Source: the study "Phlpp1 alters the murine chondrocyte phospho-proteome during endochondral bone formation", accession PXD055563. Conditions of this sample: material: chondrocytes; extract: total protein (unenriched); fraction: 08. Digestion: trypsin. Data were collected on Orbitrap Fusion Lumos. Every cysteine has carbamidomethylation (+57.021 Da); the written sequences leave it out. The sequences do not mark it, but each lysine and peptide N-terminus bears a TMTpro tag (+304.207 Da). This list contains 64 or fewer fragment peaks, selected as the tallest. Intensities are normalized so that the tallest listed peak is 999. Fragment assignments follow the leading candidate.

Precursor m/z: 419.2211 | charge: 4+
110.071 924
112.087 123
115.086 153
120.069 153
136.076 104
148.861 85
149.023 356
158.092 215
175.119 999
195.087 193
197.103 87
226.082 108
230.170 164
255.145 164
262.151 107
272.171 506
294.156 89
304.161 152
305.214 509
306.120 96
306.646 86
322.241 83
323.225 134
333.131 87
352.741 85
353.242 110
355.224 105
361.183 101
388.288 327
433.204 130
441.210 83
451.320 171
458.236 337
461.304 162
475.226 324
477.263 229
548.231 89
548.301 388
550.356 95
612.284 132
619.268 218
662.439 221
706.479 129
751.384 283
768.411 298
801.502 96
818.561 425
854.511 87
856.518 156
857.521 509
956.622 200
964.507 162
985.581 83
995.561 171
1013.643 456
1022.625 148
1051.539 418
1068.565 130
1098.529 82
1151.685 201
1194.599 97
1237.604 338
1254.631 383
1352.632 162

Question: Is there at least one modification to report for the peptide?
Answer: Negative.

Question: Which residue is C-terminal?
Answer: Arginine (R).

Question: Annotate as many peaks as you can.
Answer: y1 +R 175.119; y2 +E 304.161; y3 +G 361.183; y4 +P 458.236; y7 +PGR 768.411; y10 +SGR 1068.565; y12 +GE 1254.631; b2 +DG 477.263; y1-NH3 158.092; y4-NH3 441.210; y7-NH3 751.384; y9-NH3 964.507; y10-NH3 1051.539; y12-NH3 1237.604; imm. R-NH3 112.087; whole tag 305.214

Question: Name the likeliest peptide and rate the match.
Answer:
1. DGESGRPGRPGER | near certain